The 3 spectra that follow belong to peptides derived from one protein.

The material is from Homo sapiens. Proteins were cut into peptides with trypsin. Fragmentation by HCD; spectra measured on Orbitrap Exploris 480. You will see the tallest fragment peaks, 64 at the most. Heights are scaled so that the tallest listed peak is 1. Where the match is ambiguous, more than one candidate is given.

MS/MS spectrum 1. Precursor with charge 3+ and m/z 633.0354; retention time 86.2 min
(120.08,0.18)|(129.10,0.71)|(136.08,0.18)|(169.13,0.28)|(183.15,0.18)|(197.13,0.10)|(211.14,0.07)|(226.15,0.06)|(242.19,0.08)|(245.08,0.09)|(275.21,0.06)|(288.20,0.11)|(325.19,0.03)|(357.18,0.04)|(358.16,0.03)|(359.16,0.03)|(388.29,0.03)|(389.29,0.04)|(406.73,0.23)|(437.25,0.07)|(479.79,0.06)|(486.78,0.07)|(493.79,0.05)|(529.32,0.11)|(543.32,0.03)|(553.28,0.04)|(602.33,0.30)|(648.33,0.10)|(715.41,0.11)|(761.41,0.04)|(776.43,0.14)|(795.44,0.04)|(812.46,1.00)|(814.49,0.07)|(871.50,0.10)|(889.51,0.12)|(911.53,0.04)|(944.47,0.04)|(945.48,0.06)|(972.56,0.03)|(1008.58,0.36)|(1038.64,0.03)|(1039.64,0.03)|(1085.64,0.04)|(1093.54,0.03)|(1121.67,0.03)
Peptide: KLENYKIPVPINAELR
Match confidence: 99%
Labelled peaks: 288.20: y2, 602.33: y5, 715.41: y6, 812.46: y7, 406.73: y7++, 911.53: y8, 1008.58: y9, 1121.67: y10, 242.19: b2, 648.33: b5, 776.43: b6, 889.51: b7, 493.79: b8++, 1085.64: b9, 543.32: b9++, 795.44: y7-NH3, 871.50: b7-H2O, 169.13: PV-CO internal, 183.15: IP-CO internal, 197.13: PV internal, 211.14: IP internal, 325.19: PIN internal, 357.18: LEN internal, 136.08: immonium Y

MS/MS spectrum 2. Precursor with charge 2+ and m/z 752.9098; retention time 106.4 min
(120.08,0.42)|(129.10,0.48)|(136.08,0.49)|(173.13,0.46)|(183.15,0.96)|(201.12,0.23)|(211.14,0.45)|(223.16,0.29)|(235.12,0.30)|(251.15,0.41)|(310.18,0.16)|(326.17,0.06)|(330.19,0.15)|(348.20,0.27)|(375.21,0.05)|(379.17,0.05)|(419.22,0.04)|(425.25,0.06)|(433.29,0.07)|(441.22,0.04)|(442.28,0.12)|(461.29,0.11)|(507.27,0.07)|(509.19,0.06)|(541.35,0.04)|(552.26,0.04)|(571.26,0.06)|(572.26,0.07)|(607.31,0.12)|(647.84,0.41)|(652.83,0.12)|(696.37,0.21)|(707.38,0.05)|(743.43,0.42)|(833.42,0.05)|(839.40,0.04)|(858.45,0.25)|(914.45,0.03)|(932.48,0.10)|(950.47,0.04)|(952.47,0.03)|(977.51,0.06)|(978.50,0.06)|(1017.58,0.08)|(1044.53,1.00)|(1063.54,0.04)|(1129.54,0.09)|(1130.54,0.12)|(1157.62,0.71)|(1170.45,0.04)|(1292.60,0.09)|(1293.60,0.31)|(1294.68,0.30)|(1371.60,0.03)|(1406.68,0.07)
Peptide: LPHLWDAMVGPLR
Match confidence: 99%
Labelled peaks: 442.28: y4, 541.35: y5, 743.43: y7, 858.45: y8, 1044.53: y9, 1157.62: y10, 1294.68: y11, 647.84: y11++, 696.37: y12++, 211.14: b2, 348.20: b3, 461.29: b4, 833.42: b7, 1063.54: b9, 425.25: y4-NH3, 330.19: b3-H2O, 183.15: a2, 433.29: a4, 223.16: HL-CO internal, 235.12: PH internal, 251.15: HL internal, 552.26: HLWD internal

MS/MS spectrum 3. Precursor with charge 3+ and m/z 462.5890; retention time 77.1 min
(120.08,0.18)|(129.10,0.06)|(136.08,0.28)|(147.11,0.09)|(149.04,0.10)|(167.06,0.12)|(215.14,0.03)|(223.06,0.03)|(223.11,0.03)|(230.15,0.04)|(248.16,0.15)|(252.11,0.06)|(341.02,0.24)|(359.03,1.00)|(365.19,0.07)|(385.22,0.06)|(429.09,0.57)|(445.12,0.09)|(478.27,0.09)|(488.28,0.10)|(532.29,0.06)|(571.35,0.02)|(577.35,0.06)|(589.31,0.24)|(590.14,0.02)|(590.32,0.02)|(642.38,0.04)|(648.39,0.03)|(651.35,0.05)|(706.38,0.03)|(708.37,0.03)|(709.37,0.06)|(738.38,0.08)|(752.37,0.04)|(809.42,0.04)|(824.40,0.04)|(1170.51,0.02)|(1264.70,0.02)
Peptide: HNLIVASYDVVR
Match confidence: 99%
Labelled peaks: 488.28: y4, 651.35: y5, 738.38: y6, 809.42: y7, 252.11: b2, 365.19: b3, 478.27: b4, 577.35: b5, 648.39: b6, 136.08: immonium Y

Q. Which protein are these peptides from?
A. TATA-binding protein-associated factor 172 (BTAF1, O14981).